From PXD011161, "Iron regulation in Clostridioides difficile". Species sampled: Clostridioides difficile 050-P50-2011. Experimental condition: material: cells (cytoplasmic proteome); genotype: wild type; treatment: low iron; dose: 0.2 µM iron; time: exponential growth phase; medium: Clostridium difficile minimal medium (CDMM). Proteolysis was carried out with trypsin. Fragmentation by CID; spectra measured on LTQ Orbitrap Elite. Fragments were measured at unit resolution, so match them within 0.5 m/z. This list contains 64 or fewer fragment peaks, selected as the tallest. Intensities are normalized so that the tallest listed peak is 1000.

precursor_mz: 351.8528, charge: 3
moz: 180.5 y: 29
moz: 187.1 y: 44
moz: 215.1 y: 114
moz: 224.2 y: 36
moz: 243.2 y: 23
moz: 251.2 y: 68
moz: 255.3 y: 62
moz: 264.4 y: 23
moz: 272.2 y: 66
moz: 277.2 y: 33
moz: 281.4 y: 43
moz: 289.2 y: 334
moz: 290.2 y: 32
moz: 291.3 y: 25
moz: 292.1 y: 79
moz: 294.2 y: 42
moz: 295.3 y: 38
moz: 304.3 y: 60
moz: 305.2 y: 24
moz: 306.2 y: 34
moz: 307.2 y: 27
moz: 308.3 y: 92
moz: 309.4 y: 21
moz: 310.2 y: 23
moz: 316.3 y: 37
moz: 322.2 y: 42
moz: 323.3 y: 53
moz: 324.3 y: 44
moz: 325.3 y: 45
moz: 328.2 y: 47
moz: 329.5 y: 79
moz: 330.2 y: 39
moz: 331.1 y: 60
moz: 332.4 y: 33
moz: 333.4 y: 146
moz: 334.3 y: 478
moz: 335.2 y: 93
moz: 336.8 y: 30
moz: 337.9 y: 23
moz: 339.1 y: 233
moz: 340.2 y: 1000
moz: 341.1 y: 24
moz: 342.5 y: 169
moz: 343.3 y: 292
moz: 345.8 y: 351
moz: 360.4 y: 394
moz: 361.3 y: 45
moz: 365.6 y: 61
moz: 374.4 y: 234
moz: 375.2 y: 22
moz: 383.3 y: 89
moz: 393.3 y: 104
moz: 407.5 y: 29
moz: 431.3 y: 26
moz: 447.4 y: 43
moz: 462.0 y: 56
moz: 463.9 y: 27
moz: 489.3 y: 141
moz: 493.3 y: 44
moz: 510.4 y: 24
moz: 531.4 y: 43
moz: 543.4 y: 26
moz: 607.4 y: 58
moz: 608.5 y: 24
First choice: LHIENSANR - 98%
Monoisotopic mass: 1052.5363 Da
Precursor error: +0.3 ppm
Bonds covered: 6 of 8
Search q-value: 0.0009
Neutral mass: 1052.537 Da
Explained peaks:
moz: 180.5 y: 29 label: none
moz: 187.1 y: 44 label: none
moz: 215.1 y: 114 label: y4-H2O^2
moz: 224.2 y: 36 label: none
moz: 243.2 y: 23 label: none
moz: 251.2 y: 68 label: b2
moz: 255.3 y: 62 label: none
moz: 264.4 y: 23 label: none
moz: 272.2 y: 66 label: none
moz: 277.2 y: 33 label: none
moz: 281.4 y: 43 label: none
moz: 289.2 y: 334 label: y2
moz: 290.2 y: 32 label: none
moz: 291.3 y: 25 label: none
moz: 292.1 y: 79 label: none
moz: 294.2 y: 42 label: none
moz: 295.3 y: 38 label: none
moz: 304.3 y: 60 label: none
moz: 305.2 y: 24 label: none
moz: 306.2 y: 34 label: none
moz: 307.2 y: 27 label: none
moz: 308.3 y: 92 label: none
moz: 309.4 y: 21 label: none
moz: 310.2 y: 23 label: none
moz: 316.3 y: 37 label: none
moz: 322.2 y: 42 label: none
moz: 323.3 y: 53 label: none
moz: 324.3 y: 44 label: none
moz: 325.3 y: 45 label: none
moz: 328.2 y: 47 label: none
moz: 329.5 y: 79 label: none
moz: 330.2 y: 39 label: none
moz: 331.1 y: 60 label: none
moz: 332.4 y: 33 label: none
moz: 333.4 y: 146 label: none
moz: 334.3 y: 478 label: none
moz: 335.2 y: 93 label: none
moz: 336.8 y: 30 label: none
moz: 337.9 y: 23 label: none
moz: 339.1 y: 233 label: b6-H2O^2 or b6-NH3^2
moz: 340.2 y: 1000 label: none
moz: 341.1 y: 24 label: none
moz: 342.5 y: 169 label: none
moz: 343.3 y: 292 label: y3-NH3
moz: 345.8 y: 351 label: y6^2
moz: 360.4 y: 394 label: y3
moz: 361.3 y: 45 label: y3+i
moz: 365.6 y: 61 label: none
moz: 374.4 y: 234 label: b7-H2O^2
moz: 375.2 y: 22 label: none
moz: 383.3 y: 89 label: b7^2
moz: 393.3 y: 104 label: y7-H2O^2
moz: 407.5 y: 29 label: none
moz: 431.3 y: 26 label: none
moz: 447.4 y: 43 label: y4
moz: 462.0 y: 56 label: none
moz: 463.9 y: 27 label: none
moz: 489.3 y: 141 label: none
moz: 493.3 y: 44 label: b4
moz: 510.4 y: 24 label: none
moz: 531.4 y: 43 label: none
moz: 543.4 y: 26 label: none
moz: 607.4 y: 58 label: b5
moz: 608.5 y: 24 label: b5+i